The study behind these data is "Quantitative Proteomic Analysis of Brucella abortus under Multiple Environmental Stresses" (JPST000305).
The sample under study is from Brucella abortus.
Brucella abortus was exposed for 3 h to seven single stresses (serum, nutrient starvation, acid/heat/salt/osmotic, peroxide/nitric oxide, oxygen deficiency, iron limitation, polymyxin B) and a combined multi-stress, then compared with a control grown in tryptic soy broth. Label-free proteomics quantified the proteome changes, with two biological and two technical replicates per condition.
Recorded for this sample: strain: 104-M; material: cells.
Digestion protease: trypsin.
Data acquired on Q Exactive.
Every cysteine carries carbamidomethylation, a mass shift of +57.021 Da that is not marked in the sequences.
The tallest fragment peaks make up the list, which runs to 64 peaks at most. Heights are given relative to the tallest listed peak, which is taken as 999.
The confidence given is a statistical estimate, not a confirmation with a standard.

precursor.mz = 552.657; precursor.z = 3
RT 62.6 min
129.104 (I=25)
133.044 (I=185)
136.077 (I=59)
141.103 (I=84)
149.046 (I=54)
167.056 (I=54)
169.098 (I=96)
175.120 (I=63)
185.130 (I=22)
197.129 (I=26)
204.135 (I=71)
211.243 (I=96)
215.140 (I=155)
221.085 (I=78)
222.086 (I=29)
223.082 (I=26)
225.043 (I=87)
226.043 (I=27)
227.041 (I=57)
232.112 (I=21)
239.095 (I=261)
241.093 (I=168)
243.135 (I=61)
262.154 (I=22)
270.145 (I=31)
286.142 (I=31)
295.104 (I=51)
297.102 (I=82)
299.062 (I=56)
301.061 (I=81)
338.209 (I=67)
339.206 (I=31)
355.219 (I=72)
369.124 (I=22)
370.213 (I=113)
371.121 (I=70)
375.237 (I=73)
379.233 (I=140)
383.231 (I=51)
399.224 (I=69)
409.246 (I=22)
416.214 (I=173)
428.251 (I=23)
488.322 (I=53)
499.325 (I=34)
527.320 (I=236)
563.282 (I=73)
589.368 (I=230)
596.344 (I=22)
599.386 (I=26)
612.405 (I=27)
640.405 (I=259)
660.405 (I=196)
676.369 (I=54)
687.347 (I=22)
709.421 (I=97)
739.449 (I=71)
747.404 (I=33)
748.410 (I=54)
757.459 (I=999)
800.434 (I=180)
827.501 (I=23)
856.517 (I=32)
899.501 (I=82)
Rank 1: KLDAVICVPATLLSR
Estimated probability: 0.99
Chemical formula: C73H130N20O21S
Calculated mass: 1654.9440 Da
Intensity explained: 59%
Cleavages seen: 11 of 14
Source protein: Triosephosphate isomerase (tpiA, Q57D01)
Protein positions: 39-53
Measured neutral mass: 1654.949 Da
Residues whose order the peaks leave open: K1-A4
Fragment annotation:
133.044,C(cam) immonium
141.103,internal-PA-CO
169.098,internal-PA
175.120,y1
197.129,internal-VP
215.140,internal-TL
262.154,y2
270.145,internal-PAT
286.142,internal-DAV
339.206,b3-H2O
375.237,y3
379.233,y7++
383.231,internal-PATL
399.224,internal-LDAV
428.251,b4
488.322,y4
499.325,a5
527.320,b5
589.368,y5
612.405,a6
640.405,b6
660.405,y6
739.449,y7-H2O
757.459,y7
800.434,b7
899.501,b8